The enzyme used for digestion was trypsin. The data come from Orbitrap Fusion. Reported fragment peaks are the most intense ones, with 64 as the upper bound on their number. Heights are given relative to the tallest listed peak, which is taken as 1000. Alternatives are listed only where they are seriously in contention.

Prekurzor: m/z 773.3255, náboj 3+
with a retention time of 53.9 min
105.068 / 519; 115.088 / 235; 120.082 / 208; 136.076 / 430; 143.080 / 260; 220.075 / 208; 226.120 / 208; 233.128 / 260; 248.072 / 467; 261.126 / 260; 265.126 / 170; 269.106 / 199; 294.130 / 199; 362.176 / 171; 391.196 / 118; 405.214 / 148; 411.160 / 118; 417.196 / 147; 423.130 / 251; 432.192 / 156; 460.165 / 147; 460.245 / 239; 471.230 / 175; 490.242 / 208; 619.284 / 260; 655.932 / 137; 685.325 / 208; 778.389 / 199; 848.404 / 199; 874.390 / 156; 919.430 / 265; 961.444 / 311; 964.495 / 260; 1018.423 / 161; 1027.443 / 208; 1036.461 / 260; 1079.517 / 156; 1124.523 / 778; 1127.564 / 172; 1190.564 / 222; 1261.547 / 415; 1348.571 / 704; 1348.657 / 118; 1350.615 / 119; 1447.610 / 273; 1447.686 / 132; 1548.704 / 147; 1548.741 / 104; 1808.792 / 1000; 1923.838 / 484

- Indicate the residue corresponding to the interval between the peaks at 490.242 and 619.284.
  Peak-to-peak difference 129.042; matches glutamate (E), residue mass 129.043.

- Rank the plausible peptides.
  SC[Carbamidomethyl]FDPYTVSHYAVGDEWER - confident

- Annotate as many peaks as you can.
  120.082 -> F immonium, 136.076 -> Y immonium, 220.075 -> a2, 248.072 -> b2, 391.196 -> YAVG internal, 490.242 -> y3, 619.284 -> y4, 961.444 -> y8, 1027.443 -> y17-NH3^2+, 1124.523 -> y9, 1261.547 -> y10, 1348.571 -> y11, 1447.686 -> y12, 1548.704 -> y13, 1808.792 -> y15, 1923.838 -> y16